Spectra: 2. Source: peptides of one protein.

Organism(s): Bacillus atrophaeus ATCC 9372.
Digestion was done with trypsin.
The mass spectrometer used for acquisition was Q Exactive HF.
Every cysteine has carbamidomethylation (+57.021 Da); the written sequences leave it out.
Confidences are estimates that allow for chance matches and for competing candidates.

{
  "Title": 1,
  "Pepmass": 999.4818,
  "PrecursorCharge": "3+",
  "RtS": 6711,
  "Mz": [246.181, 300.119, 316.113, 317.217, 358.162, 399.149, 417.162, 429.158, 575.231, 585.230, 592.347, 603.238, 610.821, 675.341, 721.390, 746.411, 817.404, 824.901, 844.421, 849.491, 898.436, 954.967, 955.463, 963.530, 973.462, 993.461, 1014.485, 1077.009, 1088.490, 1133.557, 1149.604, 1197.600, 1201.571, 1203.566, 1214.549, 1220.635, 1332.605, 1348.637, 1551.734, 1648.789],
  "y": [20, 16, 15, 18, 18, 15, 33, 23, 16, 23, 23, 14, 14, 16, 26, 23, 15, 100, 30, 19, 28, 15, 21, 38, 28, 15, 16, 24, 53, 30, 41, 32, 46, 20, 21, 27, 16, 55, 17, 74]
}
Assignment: AEDTWKLEDIFPSDEAWNKEFQAVK
Match confidence: 99%
Competing matches: nothing close
Matched peaks: 246.18 y2 +VK, 317.22 y3 +A, 592.35 y5 +FQ, 721.39 y6 +E, 849.49 y7 +K, 963.53 y8 +N, 1149.60 y9 +W, 1220.64 y10 +A, 610.82 y10++, 675.34 y11++ +E, 1551.73 y13 +SD, 1648.79 y14 +P, 824.90 y14++, 898.44 y15++ +F, 954.97 y16++ +I, 1077.01 y18++ +ED, 1133.56 y19++ +L, 1197.60 y20++ +K, 316.11 b3 +AED, 417.16 b4 +T, 603.24 b5 +W, 844.42 b7 +KL, 973.46 b8 +E, 1088.49 b9 +D, 1201.57 b10 +I, 1348.64 b11 +F, 399.15 b4-H2O, 585.23 b5-H2O, 955.46 b8-H2O, 993.46 parent-H2O+++, 300.12 PSD internal, 358.16 LED internal, 429.16 PSDE internal

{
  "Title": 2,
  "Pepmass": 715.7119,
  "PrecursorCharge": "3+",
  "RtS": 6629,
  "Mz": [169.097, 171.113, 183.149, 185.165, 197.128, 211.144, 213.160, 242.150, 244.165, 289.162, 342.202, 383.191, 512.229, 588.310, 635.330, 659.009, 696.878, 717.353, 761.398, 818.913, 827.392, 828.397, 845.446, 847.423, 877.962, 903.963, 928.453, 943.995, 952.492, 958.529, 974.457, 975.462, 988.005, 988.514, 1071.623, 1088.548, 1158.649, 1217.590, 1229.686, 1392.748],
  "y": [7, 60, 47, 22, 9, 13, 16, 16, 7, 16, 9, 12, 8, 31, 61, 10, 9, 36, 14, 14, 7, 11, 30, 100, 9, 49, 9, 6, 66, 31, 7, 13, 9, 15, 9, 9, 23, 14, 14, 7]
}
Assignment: GLAPLGDEYASILKEGLENR
Match confidence: 99%
Competing matches: nothing close
Matched peaks: 289.16 y2 +NR, 588.31 y5 +GLE, 717.35 y6 +E, 845.45 y7 +K, 958.53 y8 +L, 1071.62 y9 +I, 1158.65 y10 +S, 1229.69 y11 +A, 1392.75 y12 +Y, 696.88 y12++, 761.40 y13++ +E, 818.91 y14++ +D, 847.42 y15++ +G, 903.96 y16++ +L, 952.49 y17++ +P, 635.33 y17+++, 988.01 y18++ +A, 659.01 y18+++, 171.11 b2 +GL, 242.15 b3 +A, 169.10 AP internal, 183.15 PL-CO internal, 211.14 PL internal, 383.19 PLGD internal, 988.51 y18++ M+1

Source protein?
Oligopeptidase F (BATR1942_03410, A0ABM5LV82).

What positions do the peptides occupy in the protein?
AEDTWKLEDIFPSDEAWNKEFQAVK (79-103), GLAPLGDEYASILKEGLENR (395-414).

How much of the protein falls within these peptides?
Sequence coverage is 7% (45 of 670 residues).